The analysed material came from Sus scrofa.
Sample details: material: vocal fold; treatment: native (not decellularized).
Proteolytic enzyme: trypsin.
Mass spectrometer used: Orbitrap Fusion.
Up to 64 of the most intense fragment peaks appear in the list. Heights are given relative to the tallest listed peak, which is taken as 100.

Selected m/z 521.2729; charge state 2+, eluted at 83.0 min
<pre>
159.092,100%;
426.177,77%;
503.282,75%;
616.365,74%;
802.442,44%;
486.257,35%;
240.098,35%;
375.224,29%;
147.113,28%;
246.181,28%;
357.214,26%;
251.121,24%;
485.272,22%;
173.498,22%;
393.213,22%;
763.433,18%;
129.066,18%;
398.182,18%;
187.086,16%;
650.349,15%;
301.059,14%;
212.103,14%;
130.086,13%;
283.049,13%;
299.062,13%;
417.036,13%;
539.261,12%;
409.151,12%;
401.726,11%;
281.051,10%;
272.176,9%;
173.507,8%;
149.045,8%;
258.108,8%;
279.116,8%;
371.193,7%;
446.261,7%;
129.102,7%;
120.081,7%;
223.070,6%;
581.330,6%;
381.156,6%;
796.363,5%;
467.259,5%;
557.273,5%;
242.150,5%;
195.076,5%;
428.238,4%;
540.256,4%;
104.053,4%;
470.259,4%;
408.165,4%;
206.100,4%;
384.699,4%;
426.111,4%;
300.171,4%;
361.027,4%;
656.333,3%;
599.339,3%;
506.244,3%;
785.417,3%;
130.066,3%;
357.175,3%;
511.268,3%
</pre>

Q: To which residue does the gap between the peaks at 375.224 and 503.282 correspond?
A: A residue mass of 128.059, that of glutamine (Q), matches the observed gap of 128.058.

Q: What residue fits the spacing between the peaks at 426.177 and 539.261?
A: Observed difference: 113.084. Matching residue: leucine or isoleucine (L/I). Residue mass: 113.084.

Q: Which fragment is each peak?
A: 147.113 = y1 | 246.181 = y2 | 375.224 = y3 | 503.282 = y4 | 616.365 = y5 | 802.442 = y6 | 401.726 = y6 2+ | 240.098 = b2 | 426.177 = b3 | 539.261 = b4 | 796.363 = b6 | 129.102 = y1-H2O | 130.086 = y1-NH3 | 357.214 = y3-H2O | 485.272 = y4-H2O | 486.257 = y4-NH3 | 599.339 = y5-NH3 | 300.171 = y5-NH3 2+ | 785.417 = y6-NH3 | 393.213 = y6-NH3 2+ | 223.070 = b2-NH3 | 408.165 = b3-H2O | 409.151 = b3-NH3 | 212.103 = a2 | 398.182 = a3 | 511.268 = a4 | 242.150 = internal LQ | 258.108 = internal QE | 357.175 = internal QEV | 371.193 = internal LQE | 470.259 = internal LQEV | 557.273 = internal WLQE | 159.092 = immonium W

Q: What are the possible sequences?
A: (pyro)-QQWLQEVK
Match confidence: 0.99